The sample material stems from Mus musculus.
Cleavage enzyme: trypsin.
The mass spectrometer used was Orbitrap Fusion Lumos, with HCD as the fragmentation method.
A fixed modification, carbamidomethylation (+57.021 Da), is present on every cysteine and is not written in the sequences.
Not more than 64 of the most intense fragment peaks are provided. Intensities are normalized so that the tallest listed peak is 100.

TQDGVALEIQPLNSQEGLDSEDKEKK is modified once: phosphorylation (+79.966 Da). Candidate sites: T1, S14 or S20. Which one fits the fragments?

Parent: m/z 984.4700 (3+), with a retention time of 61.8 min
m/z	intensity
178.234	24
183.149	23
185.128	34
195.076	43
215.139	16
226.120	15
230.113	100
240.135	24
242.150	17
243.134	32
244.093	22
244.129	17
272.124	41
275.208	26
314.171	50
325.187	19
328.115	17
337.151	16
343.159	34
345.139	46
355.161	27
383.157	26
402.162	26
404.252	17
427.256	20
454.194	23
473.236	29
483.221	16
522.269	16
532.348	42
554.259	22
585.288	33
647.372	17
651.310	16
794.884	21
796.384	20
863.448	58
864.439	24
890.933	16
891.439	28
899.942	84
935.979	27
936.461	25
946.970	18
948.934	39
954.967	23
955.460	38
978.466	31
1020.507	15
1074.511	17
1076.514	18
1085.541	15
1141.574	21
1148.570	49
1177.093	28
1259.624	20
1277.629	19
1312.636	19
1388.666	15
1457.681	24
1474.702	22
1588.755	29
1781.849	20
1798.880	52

The site is S14, that is, TQDGVALEIQPLNS(+79.97)QEGLDSEDKEKK. Localization to S14 is in line with y7 at 863.448, y10 at 1148.570 and y11 at 1277.629; localization to S20 is not. What is seen for b2 at 230.113, b3 at 345.139 and y16(2+) at 948.934 fits S14 and does not fit T1.

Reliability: 99%
Assignments: 185.128 [int AL]; 215.139 [int LE-28]; 226.120 [int QP]; 230.113 [b2]; 242.150 [int IQ]; 243.134 [int LE]; 244.093 [int QD]; 244.129 [int DK]; 272.124 [int DGV]; 275.208 [y2]; 314.171 [int ALE]; 325.187 [int PLN]; 328.115 [b3-17]; 343.159 [int DGVA]; 345.139 [b3]; 402.162 [b4]; 404.252 [y3]; 427.256 [int ALEI]; 483.221 [b5-18]; 532.348 [y4]; 554.259 [b6-18]; 647.372 [y5]; 794.884 [y14-98(2+)]; 796.384 [b8-18]; 863.448 [y7]; 899.942 [y16-98(2+)]; 948.934 [y16(2+)]; 978.466 [y8]; 1020.507 [y18-98(2+)]; 1141.574 [y20-98(2+)]; 1148.570 [y10]; 1177.093 [y21-98(2+)]; 1259.624 [y11-18]; 1277.629 [y11]; 1388.666 [y12-17]; 1474.702 [y13-98]; 1588.755 [y14-98]; 1798.880 [y16-98]